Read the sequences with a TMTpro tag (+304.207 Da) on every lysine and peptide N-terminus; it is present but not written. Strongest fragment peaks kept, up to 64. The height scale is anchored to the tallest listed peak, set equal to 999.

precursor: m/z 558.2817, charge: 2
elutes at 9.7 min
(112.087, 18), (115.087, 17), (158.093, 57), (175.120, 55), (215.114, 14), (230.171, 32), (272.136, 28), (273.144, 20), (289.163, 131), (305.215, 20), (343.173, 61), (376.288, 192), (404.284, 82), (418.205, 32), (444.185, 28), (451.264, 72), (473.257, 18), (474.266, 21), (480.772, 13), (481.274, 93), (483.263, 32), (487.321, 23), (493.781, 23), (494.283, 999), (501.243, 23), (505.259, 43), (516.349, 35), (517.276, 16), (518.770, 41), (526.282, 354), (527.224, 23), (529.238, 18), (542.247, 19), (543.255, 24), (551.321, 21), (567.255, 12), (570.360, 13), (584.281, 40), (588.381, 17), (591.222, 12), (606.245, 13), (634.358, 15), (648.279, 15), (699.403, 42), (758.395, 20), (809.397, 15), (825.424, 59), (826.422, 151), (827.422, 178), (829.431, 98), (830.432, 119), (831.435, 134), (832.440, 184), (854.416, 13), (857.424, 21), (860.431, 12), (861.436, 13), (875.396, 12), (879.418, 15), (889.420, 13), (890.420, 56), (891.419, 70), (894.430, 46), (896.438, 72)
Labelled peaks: parent-CH4SO^2+ (526.282) | a1 (376.288) | y3 (289.163) | b1 (404.284) | y1-NH3 (158.093) | y1 (175.120) | y4 (418.205) | y3-NH3 (272.136) | b2-CH4SO (487.321) | y5-CH4SO (501.243) | b2 (551.321) | cleaved tag (305.215) | immonium R-NH3 (112.087) | b3-CH4SO (634.358) | y6-CH4SO (648.279) | y2-NH3 (215.114)
Candidate peptides: {"VM[Oxidation]M[Oxidation]EGGR": "confident, 99%"}
PTMs: oxidation on M2 and oxidation on M3 | Elemental formula: C38[13C]7H79N11[15N]2O15S2 | Bond coverage: 5 of 6 | Source protein: Polyadenylate-binding protein 1 (Pabpc1, P29341) | Position in protein: 325-331 | Species: Mus musculus

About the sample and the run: The sample was sourced from Mus musculus. The study examines how protein solubility changes in mouse liver with age, profiling soluble and insoluble (insolubilome) protein fractions. Liver tissue fractions from mice of different ages were TMT 18-plex labelled, pooled and fractionated, so each run holds all conditions. Recorded for this sample: run type: fraction series; material: liver; fraction: 31. The protease here was trypsin. Instrument used: Orbitrap Exploris 480. Fragmentation used: HCD.